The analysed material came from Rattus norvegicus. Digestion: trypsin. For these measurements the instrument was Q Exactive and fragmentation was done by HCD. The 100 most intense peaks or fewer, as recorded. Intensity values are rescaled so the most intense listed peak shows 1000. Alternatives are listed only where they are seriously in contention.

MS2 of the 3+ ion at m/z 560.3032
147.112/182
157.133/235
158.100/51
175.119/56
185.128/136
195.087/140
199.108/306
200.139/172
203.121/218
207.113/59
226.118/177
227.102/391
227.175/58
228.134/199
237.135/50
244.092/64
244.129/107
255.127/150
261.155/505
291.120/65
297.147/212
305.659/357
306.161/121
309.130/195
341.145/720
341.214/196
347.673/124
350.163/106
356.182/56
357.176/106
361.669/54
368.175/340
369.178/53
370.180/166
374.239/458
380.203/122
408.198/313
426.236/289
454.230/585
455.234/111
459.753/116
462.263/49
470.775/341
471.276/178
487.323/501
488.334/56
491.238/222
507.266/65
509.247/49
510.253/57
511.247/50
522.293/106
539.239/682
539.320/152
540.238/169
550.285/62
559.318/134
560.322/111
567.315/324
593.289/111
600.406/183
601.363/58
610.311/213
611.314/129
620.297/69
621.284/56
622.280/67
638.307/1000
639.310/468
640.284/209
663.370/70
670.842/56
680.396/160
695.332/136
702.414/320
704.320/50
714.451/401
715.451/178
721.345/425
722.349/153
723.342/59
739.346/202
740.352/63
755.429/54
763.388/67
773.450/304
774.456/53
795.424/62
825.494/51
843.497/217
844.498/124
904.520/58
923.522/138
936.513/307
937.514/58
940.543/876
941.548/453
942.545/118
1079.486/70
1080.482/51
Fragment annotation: y1+ at 147.11, y2+ at 261.16, y3+ at 374.24, y4+ at 487.32, y5+ at 600.41, y6+ at 714.45, y7+ at 843.50, y8+ at 940.54, y8++ at 470.78, b3+ at 368.18, b5+ at 539.24, b6+ at 638.31, b7++ at 370.18, b10+ at 1079.49, y2-NH3+ at 244.13, y8-NH3+ at 923.52, y8-NH3++ at 462.26, b3-H2O+ at 350.16, b6-H2O+ at 620.30, b6-NH3+ at 621.28, b7-H2O+ at 721.35, b7-NH3++ at 361.67, a2+ at 203.12, a5+ at 511.25, a6+ at 610.31, internal HG at 195.09, internal TP at 199.11, internal NI-CO at 200.14, internal PE at 227.10, internal II at 227.18, internal NI at 228.13, internal VH at 237.14, internal EN at 244.09, internal HGN at 309.13, internal PEN at 341.15, internal ENI at 357.18, internal VHGN at 408.20, internal PENI at 454.23, internal PENII at 567.32, internal PENIIL at 680.40, b3+ 13C at 369.18, internal PENI 13C at 455.23, y8++ 13C at 471.28, b5+ 13C at 540.24, a6+ 13C at 611.31, b6+ 13C at 639.31, y6+ 13C at 715.45, b7-H2O+ 13C at 722.35, y7+ 13C at 844.50, y8+ 13C at 941.55, y8+ 13C2 at 942.55, b10+ 13C at 1080.48
Putative IDs: {"MVHGNVTPENIILNK": "99%"}
Elemental formula: C73H123N21O22S; Theoretical neutral mass: 1677.8872 Da; Explained intensity: 69%; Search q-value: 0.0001; Residues the ladder does not order: M1-H3, G4-N5